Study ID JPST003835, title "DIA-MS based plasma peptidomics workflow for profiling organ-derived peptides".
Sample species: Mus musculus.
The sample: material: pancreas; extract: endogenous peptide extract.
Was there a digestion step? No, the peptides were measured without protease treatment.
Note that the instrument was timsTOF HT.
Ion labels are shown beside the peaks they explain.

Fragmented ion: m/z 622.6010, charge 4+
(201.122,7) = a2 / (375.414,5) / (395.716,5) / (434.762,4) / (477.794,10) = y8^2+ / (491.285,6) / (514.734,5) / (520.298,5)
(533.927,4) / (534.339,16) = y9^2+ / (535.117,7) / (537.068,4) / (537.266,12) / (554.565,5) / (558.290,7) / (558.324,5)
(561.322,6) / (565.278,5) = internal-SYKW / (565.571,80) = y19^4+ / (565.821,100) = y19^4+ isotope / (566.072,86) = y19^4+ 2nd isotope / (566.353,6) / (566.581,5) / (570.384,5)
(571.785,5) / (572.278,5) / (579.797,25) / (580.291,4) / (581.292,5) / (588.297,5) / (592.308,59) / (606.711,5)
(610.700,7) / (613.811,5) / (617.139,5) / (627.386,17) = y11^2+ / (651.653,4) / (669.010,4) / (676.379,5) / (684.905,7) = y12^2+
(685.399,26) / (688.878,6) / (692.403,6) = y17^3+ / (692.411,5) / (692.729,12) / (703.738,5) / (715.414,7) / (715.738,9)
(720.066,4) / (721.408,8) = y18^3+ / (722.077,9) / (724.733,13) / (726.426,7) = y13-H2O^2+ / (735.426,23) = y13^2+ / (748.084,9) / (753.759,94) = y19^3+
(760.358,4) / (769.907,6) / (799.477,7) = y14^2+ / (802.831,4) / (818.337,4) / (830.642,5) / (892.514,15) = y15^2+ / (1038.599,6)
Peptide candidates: {"DIPSYKWKTDSVIGPIRLKRD": "high, 99%"}
Monoisotopic mass: 2486.3645 Da | Precursor error: +4.2 ppm | Explained intensity: 57% | Bonds covered: 10 of 20 | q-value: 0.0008 | Species: Mus musculus | Neutral mass: 2486.375 Da